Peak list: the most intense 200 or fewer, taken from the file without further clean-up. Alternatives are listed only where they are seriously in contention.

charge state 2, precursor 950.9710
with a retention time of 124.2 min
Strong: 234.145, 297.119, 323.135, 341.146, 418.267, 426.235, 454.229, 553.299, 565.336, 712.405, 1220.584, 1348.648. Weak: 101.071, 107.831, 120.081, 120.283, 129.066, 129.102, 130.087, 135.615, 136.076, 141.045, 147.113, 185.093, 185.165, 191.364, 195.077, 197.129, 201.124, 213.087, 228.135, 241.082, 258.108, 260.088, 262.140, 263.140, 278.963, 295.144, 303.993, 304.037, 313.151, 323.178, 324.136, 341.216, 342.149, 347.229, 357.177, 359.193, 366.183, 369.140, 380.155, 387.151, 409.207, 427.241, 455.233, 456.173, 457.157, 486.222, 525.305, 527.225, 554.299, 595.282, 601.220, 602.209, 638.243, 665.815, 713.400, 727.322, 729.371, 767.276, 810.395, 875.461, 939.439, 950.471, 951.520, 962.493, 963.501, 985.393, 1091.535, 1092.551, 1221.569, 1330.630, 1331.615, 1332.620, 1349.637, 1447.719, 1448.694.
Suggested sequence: [-17.0265]-QTQIVQEESYFFALSK [secure]
PTMs: cyclisation to pyroglutamate on the N-terminus
Calculated mass: 1899.9254 Da
Error: +1.1 ppm
Share of listed intensity explained: 77%
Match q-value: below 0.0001
Source protein: Methionine--tRNA ligase (metG, A0ABN0BCT8)
Residues: 151-166
Protein's organism: Helicobacter cinaedi
Measured neutral mass: 1899.927 Da
Peaks accounted for:
147.113 → y(1) +K
234.145 → y(2) +S
347.229 → y(3) +L
418.267 → y(4) +A
565.336 → y(5) +F
712.405 → y(6) +F
875.461 → y(7) +Y
962.493 → y(8) +S
1091.535 → y(9) +E
1220.584 → y(10) +E
1348.648 → y(11) +Q
1447.719 → y(12) +V
213.087 → b(2) +[-17.0265]-QT
341.146 → b(3) +Q
454.229 → b(4) +I
553.299 → b(5) +V
810.395 → b(7) +QE
939.439 → b(8) +E
129.102 → y(1)-H2O
130.087 → y(1)-NH3
1330.630 → y(11)-H2O
1331.615 → y(11)-NH3
665.815 → y(11)-H2O^2
195.077 → b(2)-H2O
323.135 → b(3)-H2O
185.093 → a(2)
313.151 → a(3)
426.235 → a(4)
525.305 → a(5)
201.124 → internal LS
228.135 → internal VQ
258.108 → internal QE
295.144 → internal FF
341.216 → internal QIV
357.177 → internal VQE
366.183 → internal FFA
369.140 → internal QEE-H2O
387.151 → internal QEE
486.222 → internal VQEE
101.071 → imm Q
120.081 → imm F
136.076 → imm Y
324.136 → b(3)-H2O isotope
342.149 → b(3) isotope
427.241 → a(4) isotope
455.233 → b(4) isotope
554.299 → b(5) isotope
963.501 → y(8) isotope
1332.620 → y(11)-NH3 isotope

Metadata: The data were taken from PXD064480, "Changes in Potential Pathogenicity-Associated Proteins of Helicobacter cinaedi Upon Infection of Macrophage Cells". Sample from Helicobacter cinaedi CCUG 18818 = ATCC BAA-847. Conditions of this sample: strain: ATCC BAA-847. Cleaved with trypsin. Instrument = Q Exactive HF.